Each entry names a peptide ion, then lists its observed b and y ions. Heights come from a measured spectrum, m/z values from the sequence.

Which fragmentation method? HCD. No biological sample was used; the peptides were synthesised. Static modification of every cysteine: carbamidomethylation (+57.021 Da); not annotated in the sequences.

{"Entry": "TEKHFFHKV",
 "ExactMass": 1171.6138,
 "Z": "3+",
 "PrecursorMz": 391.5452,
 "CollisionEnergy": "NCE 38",
 "peakList": [[118.086,40,"y1+"],[246.181,100,"y2+"],[383.240,76,"y3+"],[407.722,12,"y6++"],[464.227,5,"b7++"],[530.309,23,"y4+"],[643.320,15,"b5+"],[677.377,20,"y5+"],[814.436,10,"y6+"]]}

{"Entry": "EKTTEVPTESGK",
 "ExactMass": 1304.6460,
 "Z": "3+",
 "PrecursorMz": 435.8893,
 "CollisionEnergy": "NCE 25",
 "peakList": [[147.113,6,"y1+"],[204.134,1,"y2+"],[258.145,2,"b2+"],[291.166,7,"y3+"],[295.145,2,"b5++"],[309.658,95,"y6++"],[344.679,1,"b6++"],[359.193,4,"b3+"],[393.206,1,"b7++"],[420.209,8,"y4+"],[460.240,1,"b4+"],[508.251,1,"b9++"],[521.257,18,"y5+"],[589.283,38,"b5+"],[618.309,100,"y6+"],[688.351,10,"b6+"],[717.378,2,"y7+"]]}

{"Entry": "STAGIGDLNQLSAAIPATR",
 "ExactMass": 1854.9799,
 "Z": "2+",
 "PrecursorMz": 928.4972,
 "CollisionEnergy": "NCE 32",
 "peakList": [[175.119,28,"y1+"],[317.146,15,"b4+"],[444.257,100,"y4+"],[557.341,14,"y5+"],[628.378,9,"y6+"],[699.415,13,"y7+"],[786.447,31,"y8+"],[899.531,23,"y9+"],[1027.589,17,"y10+"],[1141.632,24,"y11+"],[1254.716,8,"y12+"],[1426.765,32,"y14+"]]}

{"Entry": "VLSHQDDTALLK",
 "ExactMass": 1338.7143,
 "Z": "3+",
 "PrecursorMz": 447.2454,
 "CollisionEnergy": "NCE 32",
 "peakList": [[147.113,73,"y1+"],[187.144,1,"y3++"],[213.160,18,"b2+"],[222.663,1,"y4++"],[260.197,60,"y2+"],[273.186,1,"y5++"],[373.281,20,"y3+"],[437.251,1,"b4+"],[444.318,15,"y4+"],[448.709,2,"b8++"],[452.243,1,"y8++"],[520.772,100,"y9++"],[545.366,24,"y5+"],[564.288,78,"y10++"],[620.830,40,"y11++"],[660.393,12,"y6+"],[680.336,1,"b6+"],[775.420,34,"y7+"],[795.363,3,"b7+"],[896.411,2,"b8+"],[903.478,54,"y8+"],[967.448,4,"b9+"],[1040.537,4,"y9+"],[1080.532,1,"b10+"],[1127.569,1,"y10+"]]}

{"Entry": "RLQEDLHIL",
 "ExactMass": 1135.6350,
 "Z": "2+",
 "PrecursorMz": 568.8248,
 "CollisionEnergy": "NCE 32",
 "peakList": [[132.102,3,"y1+"],[245.186,7,"y2+"],[382.245,5,"y3+"],[446.735,76,"b7++"],[495.329,3,"y4+"],[503.277,9,"b8++"],[527.294,2,"b4+"],[642.321,56,"b5+"],[755.405,100,"b6+"],[892.464,31,"b7+"]]}

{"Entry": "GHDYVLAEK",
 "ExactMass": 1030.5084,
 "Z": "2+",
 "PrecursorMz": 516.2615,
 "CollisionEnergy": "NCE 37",
 "peakList": [[147.113,100,"y1+"],[195.088,100,"b2+"],[276.155,25,"y2+"],[310.115,46,"b3+"],[347.193,41,"y3+"],[460.277,26,"y4+"],[473.178,28,"b4+"],[487.751,13,"y8++"],[685.330,15,"b6+"],[722.408,13,"y6+"],[756.367,10,"b7+"],[837.435,32,"y7+"]]}

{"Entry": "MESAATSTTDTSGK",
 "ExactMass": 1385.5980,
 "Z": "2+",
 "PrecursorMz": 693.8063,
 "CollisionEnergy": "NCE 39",
 "peakList": [[147.113,28,"y1+"],[204.134,36,"y2+"],[261.090,100,"b2+"],[291.166,47,"y3+"],[348.122,34,"b3+"],[392.214,63,"y4+"],[507.241,36,"y5+"],[608.289,40,"y6+"],[709.336,39,"y7+"],[796.368,55,"y8+"],[897.416,84,"y9+"],[968.453,64,"y10+"],[1126.522,30,"y12+"]]}

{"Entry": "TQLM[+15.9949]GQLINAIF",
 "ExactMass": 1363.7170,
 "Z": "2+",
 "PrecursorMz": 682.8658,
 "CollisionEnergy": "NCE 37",
 "peakList": [[166.086,94,"y1+"],[230.114,62,"b2+"],[279.170,41,"y2+"],[343.198,24,"b3+"],[490.233,20,"b4+"],[675.313,74,"b6+"],[788.397,100,"b7+"],[901.481,12,"b8+"]]}